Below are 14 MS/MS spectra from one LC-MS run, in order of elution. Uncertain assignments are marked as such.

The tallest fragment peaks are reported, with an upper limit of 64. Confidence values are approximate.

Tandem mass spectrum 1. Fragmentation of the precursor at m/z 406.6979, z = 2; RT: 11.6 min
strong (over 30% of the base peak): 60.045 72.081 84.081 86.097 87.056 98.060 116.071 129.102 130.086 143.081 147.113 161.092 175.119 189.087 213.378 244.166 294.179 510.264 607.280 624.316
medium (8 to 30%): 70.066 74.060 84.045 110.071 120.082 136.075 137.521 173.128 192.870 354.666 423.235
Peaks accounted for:
mz,ion
175.119,y1 +R
423.235,y3 +TF
510.264,y4 +S
624.316,y5 +N
189.087,b2 +ST
607.280,y5-NH3
354.666,y6-NH3²⁺
60.045,a1
161.092,a2
74.060,imm T
87.056,imm N
120.082,imm F
Peptide: STNSTFR
Reliability: 0.80
Alternative assignments: other, 0.20
Precursor neutral mass: 811.381 Da

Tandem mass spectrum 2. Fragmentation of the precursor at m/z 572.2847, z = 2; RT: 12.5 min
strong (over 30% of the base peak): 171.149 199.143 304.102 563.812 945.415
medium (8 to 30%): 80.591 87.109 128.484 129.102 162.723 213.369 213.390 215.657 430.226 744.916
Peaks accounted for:
mz,ion
430.226,y4
945.415,y9
199.143,b2 +VV
129.102,y1-H2O
171.149,a2
Peptide: VVSQDNAGPEK
Reliability: 0.60
Alternative assignments: other, 0.40
Precursor neutral mass: 1142.555 Da

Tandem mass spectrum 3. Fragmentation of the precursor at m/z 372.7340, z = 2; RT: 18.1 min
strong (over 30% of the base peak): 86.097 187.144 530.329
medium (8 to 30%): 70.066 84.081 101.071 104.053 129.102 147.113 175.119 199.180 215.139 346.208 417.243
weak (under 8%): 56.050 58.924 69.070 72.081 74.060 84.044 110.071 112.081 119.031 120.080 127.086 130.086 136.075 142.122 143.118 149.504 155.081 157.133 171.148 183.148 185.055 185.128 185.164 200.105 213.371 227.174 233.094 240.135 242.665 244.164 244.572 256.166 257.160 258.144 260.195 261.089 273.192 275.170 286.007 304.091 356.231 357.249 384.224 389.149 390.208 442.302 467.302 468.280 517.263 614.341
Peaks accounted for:
mz,ion
147.113,y1 +K
275.170,y2 +Q
346.208,y3 +A
417.243,y4 +A
530.329,y5 +L
215.139,b2 +TI
129.102,y1-H2O
130.086,y1-NH3
257.160,y2-H2O
258.144,y2-NH3
74.060,a1
187.144,a2
157.133,int(LA-CO)
185.128,int(LA)
199.180,int(IL-CO)
200.105,int(AQ)
227.174,int(IL)
256.166,int(LAA)
384.224,int(LAAQ)
84.044,imm Q-NH3
84.081,imm K-NH3
86.097,imm L/I
101.071,imm Q
Peptide: TILAAQK
Reliability: 0.90
Alternative assignments: none
PTMs: none; Chemical formula: C33H61N9O10; Error: -0.9 ppm; Precursor neutral mass: 743.453 Da

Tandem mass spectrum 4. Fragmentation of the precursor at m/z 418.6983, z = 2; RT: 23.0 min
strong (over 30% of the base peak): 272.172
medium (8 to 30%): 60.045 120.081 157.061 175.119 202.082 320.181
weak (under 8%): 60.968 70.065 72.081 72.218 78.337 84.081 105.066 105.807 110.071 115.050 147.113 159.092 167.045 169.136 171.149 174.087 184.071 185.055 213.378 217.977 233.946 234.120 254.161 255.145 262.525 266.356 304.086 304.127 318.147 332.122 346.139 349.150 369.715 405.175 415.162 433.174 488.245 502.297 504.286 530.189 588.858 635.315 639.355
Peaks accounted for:
mz,ion
175.119,y1 +R
272.172,y2 +P
488.245,y4 +TD
635.315,y5 +F
202.082,b2 +SN
349.150,b3 +F
254.161,y2-H2O
255.145,y2-NH3
184.071,b2-H2O
185.055,b2-NH3
332.122,b3-NH3
433.174,b4-NH3
60.045,a1
174.087,a2
70.065,imm P
120.081,imm F
Peptide: SNFTDPR
Reliability: 0.30
Alternative assignments: other, 0.70
Precursor neutral mass: 835.382 Da

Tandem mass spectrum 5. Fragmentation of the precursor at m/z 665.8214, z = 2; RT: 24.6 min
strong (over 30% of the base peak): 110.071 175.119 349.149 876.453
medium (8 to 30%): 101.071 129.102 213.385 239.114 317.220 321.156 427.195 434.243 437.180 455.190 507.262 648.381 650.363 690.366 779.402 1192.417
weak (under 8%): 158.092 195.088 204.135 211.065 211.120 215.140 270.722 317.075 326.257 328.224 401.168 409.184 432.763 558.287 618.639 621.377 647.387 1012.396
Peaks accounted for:
mz,ion
175.119,y1 +R
650.363,y6
779.402,y7 +E
876.453,y8 +P
507.262,y9²⁺ +H
455.190,b4
158.092,y1-NH3
437.180,b4-H2O
427.195,a4
211.120,int(TH-CO)
239.114,int(TH)
110.071,imm H
Peptide: TDTHPEGAIYAR
Reliability: 0.90
Alternative assignments: none
PTMs: none; Chemical formula: C57H87N17O20; Error: -2.3 ppm; Precursor neutral mass: 1329.628 Da

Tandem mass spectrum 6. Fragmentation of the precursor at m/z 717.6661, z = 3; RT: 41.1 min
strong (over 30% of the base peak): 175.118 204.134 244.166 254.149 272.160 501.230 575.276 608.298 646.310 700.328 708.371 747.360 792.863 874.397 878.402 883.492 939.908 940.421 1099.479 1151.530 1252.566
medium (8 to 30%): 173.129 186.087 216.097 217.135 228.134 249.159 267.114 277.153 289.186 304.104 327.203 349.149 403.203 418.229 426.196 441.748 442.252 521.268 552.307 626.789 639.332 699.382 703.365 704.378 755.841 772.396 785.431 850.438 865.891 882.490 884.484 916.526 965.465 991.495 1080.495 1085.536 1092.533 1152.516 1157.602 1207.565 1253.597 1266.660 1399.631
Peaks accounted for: none
Peptide: unassigned
Precursor neutral mass: 2149.976 Da

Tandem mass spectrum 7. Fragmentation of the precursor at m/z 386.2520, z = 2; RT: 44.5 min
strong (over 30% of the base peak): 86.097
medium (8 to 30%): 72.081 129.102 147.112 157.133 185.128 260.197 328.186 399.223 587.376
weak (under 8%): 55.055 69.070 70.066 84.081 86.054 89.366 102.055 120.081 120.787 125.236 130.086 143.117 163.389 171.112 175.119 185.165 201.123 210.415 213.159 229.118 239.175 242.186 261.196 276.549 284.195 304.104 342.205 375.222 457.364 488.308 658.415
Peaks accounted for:
mz,ion
147.112,y1 +K
260.197,y2 +I
375.222,y3 +D
488.308,y4 +L
587.376,y5 +V
658.415,y6 +A
185.128,b2 +IA
284.195,b3 +V
129.102,y1-H2O
130.086,y1-NH3
242.186,y2-H2O
157.133,a2
143.117,int(AV-CO)
171.112,int(AV)
185.165,int(VL-CO)
201.123,int(LD-CO)
213.159,int(VL)
229.118,int(LD)
328.186,int(VLD)
399.223,int(AVLD)
72.081,imm V
84.081,imm K-NH3
86.097,imm L/I
Peptide: IAVLDIK
Reliability: 0.95
Alternative assignments: none
PTMs: none; Chemical formula: C36H66N8O10; Error: -1.0 ppm; Precursor neutral mass: 770.489 Da

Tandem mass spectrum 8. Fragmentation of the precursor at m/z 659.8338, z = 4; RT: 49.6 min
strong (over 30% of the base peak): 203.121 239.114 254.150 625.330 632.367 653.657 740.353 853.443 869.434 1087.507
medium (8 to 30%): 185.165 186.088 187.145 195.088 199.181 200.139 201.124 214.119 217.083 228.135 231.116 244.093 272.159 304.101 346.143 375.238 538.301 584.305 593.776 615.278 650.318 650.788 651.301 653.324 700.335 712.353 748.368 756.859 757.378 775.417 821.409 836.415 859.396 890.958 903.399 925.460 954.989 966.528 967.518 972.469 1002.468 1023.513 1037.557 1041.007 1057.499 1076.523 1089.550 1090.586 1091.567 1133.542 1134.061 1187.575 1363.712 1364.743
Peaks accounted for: none
Peptide: unassigned
Precursor neutral mass: 2635.306 Da

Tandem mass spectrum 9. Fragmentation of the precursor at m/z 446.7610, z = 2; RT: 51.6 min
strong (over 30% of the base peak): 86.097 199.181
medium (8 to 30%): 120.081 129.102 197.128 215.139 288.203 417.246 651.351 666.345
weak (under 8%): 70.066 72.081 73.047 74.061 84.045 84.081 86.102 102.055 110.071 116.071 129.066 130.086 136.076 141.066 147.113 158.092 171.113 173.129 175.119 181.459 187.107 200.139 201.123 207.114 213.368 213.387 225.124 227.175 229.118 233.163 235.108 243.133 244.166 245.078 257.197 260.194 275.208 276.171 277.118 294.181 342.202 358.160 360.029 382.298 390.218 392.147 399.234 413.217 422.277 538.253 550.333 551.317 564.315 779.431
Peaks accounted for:
mz,ion
147.113,y1 +K
275.208,y2 +K
551.317,y4 +FE
666.345,y5 +D
779.431,y6 +I
390.218,y6²⁺
227.175,b2 +LI
342.202,b3 +D
129.102,y1-H2O
130.086,y1-NH3
257.197,y2-H2O
199.181,a2
201.123,int(ID-CO)
229.118,int(ID)
277.118,int(FE)
392.147,int(DFE)
84.045,imm E-H2O
84.081,imm K-NH3
86.097,imm L/I
102.055,imm E
120.081,imm F
Peptide: LIDFEKK
Reliability: 0.65
Alternative assignments: other, 0.35
Precursor neutral mass: 891.507 Da

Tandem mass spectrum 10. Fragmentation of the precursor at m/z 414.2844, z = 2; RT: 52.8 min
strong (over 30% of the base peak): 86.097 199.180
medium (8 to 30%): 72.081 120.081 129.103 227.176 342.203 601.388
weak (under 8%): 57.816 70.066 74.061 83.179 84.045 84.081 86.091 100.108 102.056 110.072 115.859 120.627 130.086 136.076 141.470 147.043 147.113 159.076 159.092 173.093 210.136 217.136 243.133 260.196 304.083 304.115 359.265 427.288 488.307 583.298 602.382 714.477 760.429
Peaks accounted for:
mz,ion
147.113,y1 +K
260.196,y2 +L
359.265,y3 +V
488.307,y4 +E
601.388,y5 +L
714.477,y6 +L
227.176,b2 +LL
129.103,y1-H2O
130.086,y1-NH3
199.180,a2
243.133,int(LE)
342.203,int(LEV)
72.081,imm V
84.045,imm E-H2O
84.081,imm K-NH3
86.097,imm L/I
102.056,imm E
Peptide: LLLEVLK
Reliability: 0.85
Alternative assignments: LLLEVIK, 0.15
I/L variants: identical fragment masses.
PTMs: none; Chemical formula: C40H74N8O10; Error: +1.8 ppm; Precursor neutral mass: 826.554 Da

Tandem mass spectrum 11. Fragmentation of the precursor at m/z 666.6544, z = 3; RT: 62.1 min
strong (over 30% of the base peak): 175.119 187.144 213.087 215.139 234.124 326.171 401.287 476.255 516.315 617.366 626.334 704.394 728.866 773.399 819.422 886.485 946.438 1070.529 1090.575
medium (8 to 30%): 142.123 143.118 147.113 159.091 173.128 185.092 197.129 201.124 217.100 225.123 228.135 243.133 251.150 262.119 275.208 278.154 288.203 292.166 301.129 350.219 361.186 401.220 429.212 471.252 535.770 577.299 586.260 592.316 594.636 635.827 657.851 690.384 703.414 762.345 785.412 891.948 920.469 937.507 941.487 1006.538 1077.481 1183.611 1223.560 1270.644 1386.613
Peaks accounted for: none
Peptide: none found
Precursor neutral mass: 1996.941 Da

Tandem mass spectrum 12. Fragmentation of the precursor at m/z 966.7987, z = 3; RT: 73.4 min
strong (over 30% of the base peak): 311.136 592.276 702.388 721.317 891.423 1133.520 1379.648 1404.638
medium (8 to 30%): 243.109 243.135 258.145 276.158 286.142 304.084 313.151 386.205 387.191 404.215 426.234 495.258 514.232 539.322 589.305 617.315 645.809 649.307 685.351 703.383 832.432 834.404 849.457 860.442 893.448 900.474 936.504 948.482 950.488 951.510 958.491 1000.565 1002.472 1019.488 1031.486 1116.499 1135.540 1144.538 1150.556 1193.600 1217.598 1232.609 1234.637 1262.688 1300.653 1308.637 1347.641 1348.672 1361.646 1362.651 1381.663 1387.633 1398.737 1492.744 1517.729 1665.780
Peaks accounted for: none
Peptide: unidentified
Precursor neutral mass: 2897.374 Da

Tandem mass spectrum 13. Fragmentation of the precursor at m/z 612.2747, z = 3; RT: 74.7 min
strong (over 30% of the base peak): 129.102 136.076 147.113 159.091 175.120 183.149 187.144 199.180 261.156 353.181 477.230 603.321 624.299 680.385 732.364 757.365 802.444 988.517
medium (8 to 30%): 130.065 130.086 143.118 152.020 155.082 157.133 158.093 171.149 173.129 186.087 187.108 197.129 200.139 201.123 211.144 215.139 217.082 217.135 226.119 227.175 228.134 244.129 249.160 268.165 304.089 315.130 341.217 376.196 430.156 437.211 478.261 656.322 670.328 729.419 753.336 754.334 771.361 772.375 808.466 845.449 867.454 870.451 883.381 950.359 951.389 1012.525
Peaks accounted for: none
Peptide: unknown
Precursor neutral mass: 1833.802 Da

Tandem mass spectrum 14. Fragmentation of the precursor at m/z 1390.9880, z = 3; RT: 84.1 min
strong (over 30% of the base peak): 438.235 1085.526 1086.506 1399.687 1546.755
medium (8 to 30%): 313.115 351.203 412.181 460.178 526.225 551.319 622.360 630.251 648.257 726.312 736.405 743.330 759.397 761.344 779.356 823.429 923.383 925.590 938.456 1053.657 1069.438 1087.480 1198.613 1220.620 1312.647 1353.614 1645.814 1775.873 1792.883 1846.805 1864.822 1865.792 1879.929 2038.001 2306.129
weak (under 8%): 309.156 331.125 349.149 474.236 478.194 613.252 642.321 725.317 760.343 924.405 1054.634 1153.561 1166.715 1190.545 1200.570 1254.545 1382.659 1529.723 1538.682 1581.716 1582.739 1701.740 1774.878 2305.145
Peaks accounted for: none
Peptide: not identified
Precursor neutral mass: 4169.942 Da

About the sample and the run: The sample was taken from Maribacter sp. MAR_2009_72. Sample conditions: strain: MAR_2009_72 (DSM 29384); material: cells; medium: HaHa_100V with 0.3 g/L casamino acids; treatment: galactose; dose: 2 g/L; time: harvest at OD600 0.25. Proteins were subjected to digestion with trypsin. Spectra were recorded on Q Exactive HF using HCD fragmentation.